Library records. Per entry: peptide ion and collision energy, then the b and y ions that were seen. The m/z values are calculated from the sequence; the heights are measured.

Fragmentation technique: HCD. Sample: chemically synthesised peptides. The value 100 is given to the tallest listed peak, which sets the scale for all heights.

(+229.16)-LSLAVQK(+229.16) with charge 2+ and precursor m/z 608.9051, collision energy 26
343.254|82 (b1)
376.276|60 (y1)
430.286|21 (b2)
504.334|74 (y2)
543.370|61 (b3)
603.403|66 (y3)
614.407|78 (b4)
674.440|62 (y4)
713.476|69 (b5)
787.524|44 (y5)
841.534|13 (b6)
874.556|100 (y6)

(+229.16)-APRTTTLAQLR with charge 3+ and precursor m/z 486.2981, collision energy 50
175.119|100 (y1)
277.684|4 (b3^2)
288.203|10 (y2)
378.732|2 (b5^2)
398.260|24 (b2)
416.262|7 (y3)
429.256|20 (b6^2)
485.798|9 (b7^2)
487.299|23 (y4)
521.316|5 (b8^2)
600.383|15 (y5)
701.430|8 (y6)
802.478|4 (y7)
857.504|4 (b6)
903.526|7 (y8)

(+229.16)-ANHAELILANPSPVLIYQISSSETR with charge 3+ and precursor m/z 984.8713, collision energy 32
175.119|2 (y1)
276.167|4 (y2)
276.658|3 (b3^2)
312.177|5 (b4^2)
376.698|44 (b5^2)
405.209|2 (y3)
415.250|1 (b2)
433.240|100 (b6^2)
489.782|50 (b7^2)
492.241|2 (y4)
546.324|28 (b8^2)
552.309|5 (b3)
579.273|4 (y5)
581.843|15 (b9^2)
623.346|4 (b4)
638.864|13 (b10^2)
666.305|11 (y6)
687.391|3 (b11^2)
730.907|2 (b12^2)
746.904|4 (y13^2)
752.389|12 (b5)
779.389|7 (y7)
828.967|3 (b14^2)
838.946|4 (y15^2)
865.473|13 (b6)
885.509|2 (b15^2)
907.448|11 (y8)
978.557|18 (b7)
1070.511|24 (y9)
1091.641|10 (b8)
1162.678|12 (b9)
1183.595|14 (y10)
1276.721|16 (b10)
1296.679|11 (y11)
1395.748|2 (y12)
1460.806|2 (b12)
1492.801|27 (y13)
1579.833|5 (y14)
1676.885|17 (y15)
1790.928|3 (y16)
1861.965|1 (y17)

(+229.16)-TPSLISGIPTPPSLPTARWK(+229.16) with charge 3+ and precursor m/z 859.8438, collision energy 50
331.218|100 (b1)
376.276|34 (y1)
428.271|2 (b2)
494.301|3 (y6^2)
515.303|82 (b3)
562.355|31 (y2)
594.359|2 (y8^2)
628.387|98 (b4)
642.885|9 (y9^2)
691.411|5 (y10^2)
718.456|4 (y3)
741.471|28 (b5)
789.493|4 (y4)
828.503|25 (b6)
885.524|36 (b7)
890.541|2 (y5)
987.594|19 (y6)
998.608|4 (b8)
1100.678|4 (y7)
1187.710|5 (y8)
1284.763|14 (y9)
1381.815|8 (y10)
1579.916|3 (y12)

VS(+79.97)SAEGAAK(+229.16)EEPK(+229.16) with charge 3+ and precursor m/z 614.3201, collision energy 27
267.074|4 (b2)
376.276|8 (y1)
425.143|5 (b4)
473.328|100 (y2)
544.839|32 (y5^2)
580.358|42 (y6^2)
602.371|13 (y3)
615.877|18 (y7^2)
644.387|81 (y8^2)
684.816|8 (b11^2)
708.909|45 (y9^2)
731.414|20 (y4)
744.427|17 (y10^2)
787.943|14 (y11^2)
871.442|5 (y12^2)

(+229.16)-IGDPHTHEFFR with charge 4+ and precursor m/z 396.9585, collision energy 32
175.119|15 (y1)
322.187|18 (y2)
325.159|5 (y7^3)
343.254|10 (b1)
357.510|18 (y8^3)
368.182|8 (y5^2)
400.276|12 (b2)
418.706|11 (y6^2)
469.256|25 (y3)
487.236|16 (y7^2)
515.303|100 (b3)
535.762|1 (y8^2)
598.298|22 (y4)
612.355|2 (b4)
735.357|13 (y5)
836.405|8 (y6)

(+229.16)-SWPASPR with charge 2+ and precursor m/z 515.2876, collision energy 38
175.119|42 (y1)
264.150|2 (y5^2)
272.172|30 (y2)
317.202|78 (b1)
357.190|1 (y6^2)
359.204|8 (y3)
430.241|6 (y4)
503.282|100 (b2)
527.294|79 (y5)
600.334|5 (b3)
671.371|48 (b4)
713.373|28 (y6)
758.403|51 (b5)

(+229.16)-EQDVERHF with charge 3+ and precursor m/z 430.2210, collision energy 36
166.086|28 (y1)
303.145|18 (y2)
344.182|6 (y5^2)
359.213|42 (b1)
459.246|14 (y3)
487.271|34 (b2)
493.759|19 (b6^2)
588.289|52 (y4)
602.298|100 (b3)
687.357|15 (y5)
701.367|11 (b4)
802.384|13 (y6)
830.409|17 (b5)

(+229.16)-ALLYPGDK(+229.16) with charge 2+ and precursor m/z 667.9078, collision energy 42
301.207|100 (b1)
323.192|2 (y4^2)
376.276|54 (y1)
414.291|81 (b2)
491.303|2 (y2)
527.375|36 (b3)
548.324|5 (y3)
645.377|32 (y4)
690.439|6 (b4)
808.440|4 (y5)